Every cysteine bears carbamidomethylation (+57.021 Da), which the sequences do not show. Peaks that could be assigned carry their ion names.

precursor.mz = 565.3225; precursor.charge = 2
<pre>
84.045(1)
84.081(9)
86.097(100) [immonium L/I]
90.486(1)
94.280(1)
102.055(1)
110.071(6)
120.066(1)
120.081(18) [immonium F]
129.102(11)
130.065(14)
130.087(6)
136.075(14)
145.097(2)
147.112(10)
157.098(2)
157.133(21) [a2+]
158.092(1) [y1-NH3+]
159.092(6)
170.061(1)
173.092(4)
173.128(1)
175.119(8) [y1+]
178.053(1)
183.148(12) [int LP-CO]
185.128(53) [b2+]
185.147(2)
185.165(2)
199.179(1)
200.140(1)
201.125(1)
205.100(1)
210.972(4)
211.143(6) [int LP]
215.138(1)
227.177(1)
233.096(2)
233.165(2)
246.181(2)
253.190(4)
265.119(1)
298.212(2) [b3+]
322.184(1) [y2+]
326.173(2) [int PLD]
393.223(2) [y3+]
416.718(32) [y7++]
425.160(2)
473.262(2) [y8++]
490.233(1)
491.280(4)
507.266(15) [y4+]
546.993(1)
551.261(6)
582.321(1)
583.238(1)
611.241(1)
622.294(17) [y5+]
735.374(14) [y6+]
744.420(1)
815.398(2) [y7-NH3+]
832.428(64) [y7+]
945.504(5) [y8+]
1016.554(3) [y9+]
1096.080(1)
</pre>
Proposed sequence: IALPLDNAFR
Estimated probability: 0.99
Not ruled out: none found
PTMs: none
Precursor mass error: +1.2 ppm
Explained intensity: 73%
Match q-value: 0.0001
Residues whose order the peaks leave open: none

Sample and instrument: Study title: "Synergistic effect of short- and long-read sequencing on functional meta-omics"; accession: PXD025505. Conditions of this sample: organism: human gut metagenome; material: feces; clinical group: healthy; extract: protein fraction from sequential DNA/RNA/protein extraction, in-gel tryptic digest. Digested with trypsin. Mass spectrometer: Q Exactive HF.